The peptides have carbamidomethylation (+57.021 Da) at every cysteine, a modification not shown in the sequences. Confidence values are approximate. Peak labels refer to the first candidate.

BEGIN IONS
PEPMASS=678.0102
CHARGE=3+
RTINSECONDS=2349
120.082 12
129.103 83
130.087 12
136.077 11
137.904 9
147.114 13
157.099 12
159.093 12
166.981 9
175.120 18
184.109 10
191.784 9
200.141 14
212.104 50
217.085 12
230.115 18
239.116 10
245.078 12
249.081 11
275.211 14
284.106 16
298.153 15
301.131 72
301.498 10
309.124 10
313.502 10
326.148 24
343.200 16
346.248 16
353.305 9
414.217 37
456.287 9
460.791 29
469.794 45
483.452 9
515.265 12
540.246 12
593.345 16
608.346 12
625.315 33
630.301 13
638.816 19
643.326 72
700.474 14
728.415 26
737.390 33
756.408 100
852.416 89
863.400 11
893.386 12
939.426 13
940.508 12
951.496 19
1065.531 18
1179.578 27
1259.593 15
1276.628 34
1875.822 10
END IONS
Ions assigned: y1 +K (147.114), y2 +K (275.211), y3 +A (346.248), y5 +FD (608.346), y6 +E (737.390), y7 +D (852.416), y9 +NV (1065.531), y10 +N (1179.578), y11 +P (1276.628), y11++ (638.816), b2 +YH (301.131), b3 +L (414.217), b4 +T (515.265), b5 +Q (643.326), b6 +L (756.408), y1-H2O (129.103), y1-NH3 (130.087), y11-NH3 (1259.593), y11-NH3++ (630.301), b5-H2O (625.315), a6 (728.415), internal PN-CO (184.109), internal AK (200.141), internal PN (212.104), internal DE-CO (217.085), internal TQ (230.115), internal DE (245.078), internal PNN (326.148), internal LTQ (343.200), internal LTQL (456.287), internal PNNVD (540.246), immonium F (120.082), immonium Y (136.077)
Peptide call: YHLTQLPNNVDEFDAKK (secure)
Modified residues: none
Formula: C91H138N24O29
Theoretical neutral mass: 2031.0062 Da
Precursor error: +1.3 ppm
Explained intensity: 73%
Backbone bonds with an ion: 13 of 16
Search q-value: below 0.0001
From protein: Translation initiation factor eIF2B subunit delta (LOC113496780, A0A7E5VUG7)
Protein positions: 431-447
Organism: Trichoplusia ni
Observed mass: 2031.009 Da
Residues the ladder does not order: Y1-H2, N9-V10, F13-D14

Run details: The sample is from Trichoplusia ni. Recorded for this sample: strain: High Five cells; material: purified recombinant human UBR4/KCMF1/CALM1 complex with copurified insect proteins; extract: HisTrap affinity and size-exclusion purification. Proteins were subjected to digestion with trypsin. Fragmentation was carried out by HCD, with Orbitrap Exploris 480 as the instrument.